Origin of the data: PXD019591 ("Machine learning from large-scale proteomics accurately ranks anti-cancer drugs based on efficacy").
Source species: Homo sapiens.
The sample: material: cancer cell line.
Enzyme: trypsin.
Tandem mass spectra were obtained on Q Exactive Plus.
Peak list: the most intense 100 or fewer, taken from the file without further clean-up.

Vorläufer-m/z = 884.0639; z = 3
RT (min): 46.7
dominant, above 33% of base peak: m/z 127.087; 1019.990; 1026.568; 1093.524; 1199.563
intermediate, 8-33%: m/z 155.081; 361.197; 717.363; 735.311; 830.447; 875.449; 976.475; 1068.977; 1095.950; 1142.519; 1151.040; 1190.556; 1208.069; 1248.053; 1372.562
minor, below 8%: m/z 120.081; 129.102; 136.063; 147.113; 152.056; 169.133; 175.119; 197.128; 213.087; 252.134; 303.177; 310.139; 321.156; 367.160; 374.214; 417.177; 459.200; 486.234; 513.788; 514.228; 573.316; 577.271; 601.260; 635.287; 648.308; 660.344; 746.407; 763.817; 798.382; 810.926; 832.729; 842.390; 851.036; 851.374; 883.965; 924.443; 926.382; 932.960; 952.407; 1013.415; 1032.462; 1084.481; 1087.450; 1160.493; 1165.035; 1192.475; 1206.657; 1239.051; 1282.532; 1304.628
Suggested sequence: GPPDFSSDEEREPT[Phospho]PVLGSGAAAAGR
Chance of being right: 99%
Mods: phosphorylation on T14
Calculated mass: 2649.1708 Da
Mass error: -0.4 ppm
From protein: Lamina-associated polypeptide 2, isoform alpha (TMPO, P42166)
Protein positions: 61-86
Measured neutral mass: 2649.170 Da
Annotated peaks:
* 120.081 = imm. F
* 127.087 = a2
* 155.081 = b2
* 169.133 = PV-CO internal
* 175.119 = y1
* 197.128 = PV internal
* 213.087 = PD internal
* 252.134 = b3
* 303.177 = y3
* 310.139 = PPD internal
* 367.160 = b4
* 374.214 = y4
* 486.234 = a5
* 513.788 = y12^2
* 514.228 = b5
* 601.260 = b6
* 660.344 = y8
* 717.363 = y9
* 746.407 = y16-H3PO4^2
* 763.817 = b14-H3PO4^2
* 810.926 = y17-H3PO4^2
* 830.447 = y10
* 875.449 = y18-H3PO4^2
* 924.443 = y18^2
* 932.960 = y19-H3PO4^2
* 976.475 = y20-H3PO4^2
* 1019.990 = y21-H3PO4^2
* 1026.568 = y12
* 1068.977 = y21^2
* 1093.524 = y22-H3PO4^2
* 1142.519 = y22^2
* 1151.040 = y23-H3PO4^2
* 1190.556 = y13-NH3
* 1199.563 = y24-H3PO4^2
* 1206.657 = y14-H3PO4
* 1304.628 = y14